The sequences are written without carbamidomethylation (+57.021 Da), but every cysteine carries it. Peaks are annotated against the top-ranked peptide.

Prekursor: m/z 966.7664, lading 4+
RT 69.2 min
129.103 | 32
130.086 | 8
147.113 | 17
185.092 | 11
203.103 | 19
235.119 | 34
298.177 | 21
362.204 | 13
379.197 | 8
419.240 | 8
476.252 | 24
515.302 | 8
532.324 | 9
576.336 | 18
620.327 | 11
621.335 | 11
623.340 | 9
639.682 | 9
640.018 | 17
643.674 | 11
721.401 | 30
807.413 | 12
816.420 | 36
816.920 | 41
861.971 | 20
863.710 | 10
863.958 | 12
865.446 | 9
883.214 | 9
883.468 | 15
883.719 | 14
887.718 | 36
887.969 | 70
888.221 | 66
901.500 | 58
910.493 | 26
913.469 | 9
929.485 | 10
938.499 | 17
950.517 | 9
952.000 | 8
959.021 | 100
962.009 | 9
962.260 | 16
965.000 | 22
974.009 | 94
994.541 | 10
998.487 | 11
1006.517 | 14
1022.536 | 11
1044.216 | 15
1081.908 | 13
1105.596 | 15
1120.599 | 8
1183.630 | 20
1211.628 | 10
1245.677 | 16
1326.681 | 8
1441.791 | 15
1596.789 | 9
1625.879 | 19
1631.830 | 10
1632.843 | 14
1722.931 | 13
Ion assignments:
147.11 → y1
362.20 → y3
576.34 → y5
901.50 → y8
515.30 → y9++
1245.68 → y11
623.34 → y11++
1441.79 → y13
721.40 → y13++
1625.88 → y15
1722.93 → y16
861.97 → y16++
910.49 → y17++
959.02 → y18++
639.68 → y18+++
994.54 → y19++
887.72 → y33++++
203.10 → b2
621.34 → b6
887.97 → b16++
938.50 → b17++
974.01 → b18++
1022.54 → b19++
1211.63 → b23++
129.10 → y1-H2O
130.09 → y1-NH3
950.52 → y18-NH3++
185.09 → b2-H2O
298.18 → b3-H2O
929.49 → b17-H2O++
965.00 → b18-H2O++
962.01 → prec-H2O++++
962.26 → prec-NH3++++
235.12 → int PH
379.20 → int PPPS
419.24 → int IPHA
476.25 → int PPPPS
532.32 → int PHALL
640.02 → y18+++ isotope
Match: TTIPHALLTWRPNSGETAPPPPSPVSEKPLDTISQK isolated at M+1, probable, 90%
Modifications: none
Chemical formula: C173H276N46O54
Calculated mass: 3862.0265 Da
Bonds covered: 16 of 35
From protein: Brefeldin A-inhibited guanine nucleotide-exchange protein 1 (ARFGEF1, Q9Y6D6)
Protein positions: 1533-1568
Protein's organism: Homo sapiens
Observed mass: 3863.036 Da (M+1 peak)
Order taken from the database: P4-A6, L7-E16, P22-S23, P24-V25, S26-E27, P29-D31, T32-I33, S34-Q35

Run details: The sample was obtained from Homo sapiens. Sample conditions: material: kidney tissue; method: LC-MS/MS, Q Exactive HF. Proteolytic enzyme: trypsin. Precursors were fragmented using HCD.